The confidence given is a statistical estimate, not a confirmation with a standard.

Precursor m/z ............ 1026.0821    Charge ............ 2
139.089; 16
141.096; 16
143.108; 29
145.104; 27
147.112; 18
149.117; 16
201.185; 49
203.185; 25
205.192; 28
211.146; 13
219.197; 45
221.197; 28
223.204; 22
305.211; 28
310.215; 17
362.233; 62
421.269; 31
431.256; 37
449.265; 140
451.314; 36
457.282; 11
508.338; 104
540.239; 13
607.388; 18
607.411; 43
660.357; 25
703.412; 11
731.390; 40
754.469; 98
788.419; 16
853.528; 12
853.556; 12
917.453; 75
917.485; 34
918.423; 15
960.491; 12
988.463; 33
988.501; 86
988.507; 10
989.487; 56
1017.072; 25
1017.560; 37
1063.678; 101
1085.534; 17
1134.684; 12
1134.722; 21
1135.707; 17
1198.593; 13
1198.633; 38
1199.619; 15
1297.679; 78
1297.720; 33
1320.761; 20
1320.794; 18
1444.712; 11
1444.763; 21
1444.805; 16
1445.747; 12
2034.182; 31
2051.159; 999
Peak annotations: y1 = 451.31, y2 = 508.34, y3 = 607.41, y4 = 754.47, y5 = 853.56, y7 = 1063.68, y8 = 1134.72, y10 = 1320.79, b1 = 362.23, b2 = 449.27, b4 = 660.36, b5 = 731.39, b6 = 788.42, b7 = 917.45, b8 = 988.50, b9 = 1085.53, b10 = 1198.63, b11 = 1297.72, b12 = 1444.76, b2-H2O = 431.26, a2 = 421.27, prec-H2O^2+ = 1017.07, prec-NH3^2+ = 1017.56, prec = 2051.16, PLVF internal = 457.28, PNAGEA internal = 540.24, whole tag = 305.21
Interpretation: [iTRAQ8plex]-GSPNAGEAPLVFVGK[iTRAQ8plex] [99%]
Elemental formula: C79[13C]14H151N23[15N]2O26 | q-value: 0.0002 | Protein: Cytosol aminopeptidase (LAP3, A0ABI7ZES9) | Position in protein: 286-300 | Organism: Felis catus

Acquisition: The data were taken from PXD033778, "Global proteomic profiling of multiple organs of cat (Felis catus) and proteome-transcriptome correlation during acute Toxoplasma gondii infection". The sample comes from Felis catus. Experimental condition: time: 7 days post-infection. For digestion, trypsin was used. Acquired on TripleTOF 5600.